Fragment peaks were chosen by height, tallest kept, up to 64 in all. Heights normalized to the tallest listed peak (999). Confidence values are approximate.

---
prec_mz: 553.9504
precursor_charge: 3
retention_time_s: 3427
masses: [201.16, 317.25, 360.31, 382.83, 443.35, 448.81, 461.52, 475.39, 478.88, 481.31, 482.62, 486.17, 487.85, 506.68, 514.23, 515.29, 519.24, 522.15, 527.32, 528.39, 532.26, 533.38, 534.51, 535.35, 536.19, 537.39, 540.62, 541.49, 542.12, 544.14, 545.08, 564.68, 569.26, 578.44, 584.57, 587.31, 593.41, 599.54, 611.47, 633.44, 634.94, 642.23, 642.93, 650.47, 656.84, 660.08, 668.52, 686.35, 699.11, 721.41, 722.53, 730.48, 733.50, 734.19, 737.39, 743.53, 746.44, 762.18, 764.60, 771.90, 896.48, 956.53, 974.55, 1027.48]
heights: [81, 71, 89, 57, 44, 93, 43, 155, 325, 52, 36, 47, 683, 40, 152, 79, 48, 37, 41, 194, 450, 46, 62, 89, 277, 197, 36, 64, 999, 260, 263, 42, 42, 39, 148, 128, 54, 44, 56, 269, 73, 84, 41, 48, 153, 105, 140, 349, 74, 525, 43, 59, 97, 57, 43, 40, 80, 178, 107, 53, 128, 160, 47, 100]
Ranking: {"VTEGSIVPLMTGDGQR": 0.99}
Modified residues: none
Formula: C69H118N20O25S
Error: -0.2 ppm
Share of listed intensity explained: 51%
Backbone bonds with an ion: 9 of 15
Labelled peaks: y3 360.31; y4 475.39; y5 532.26; y6 633.44; y6++ 317.25; y9 974.55; y9++ 487.85; y14++ 730.48; b2 201.16; b6 587.31; b7 686.35; b9 896.48; b9++ 448.81; b10 1027.48; b12++ 593.41; b15++ 743.53; y7-H2O 746.44; y9-H2O++ 478.88; y10-H2O++ 528.39; y13-H2O++ 656.84; y14-H2O++ 721.41; b6-H2O 569.26; b12-H2O++ 584.57; b10++ or y5-H2O 514.23; y5 M+1 533.38

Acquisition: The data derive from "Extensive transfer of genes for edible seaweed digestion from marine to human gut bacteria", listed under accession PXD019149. Sample species: Bacteroides thetaiotaomicron. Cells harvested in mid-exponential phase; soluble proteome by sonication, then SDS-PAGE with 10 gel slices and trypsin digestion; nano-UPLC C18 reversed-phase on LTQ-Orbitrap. Conditions of this sample: strain: 3731. Digestion enzyme: trypsin. Acquisition: CID on LTQ Orbitrap Classic. Fragment m/z values are accurate only to about 0.5.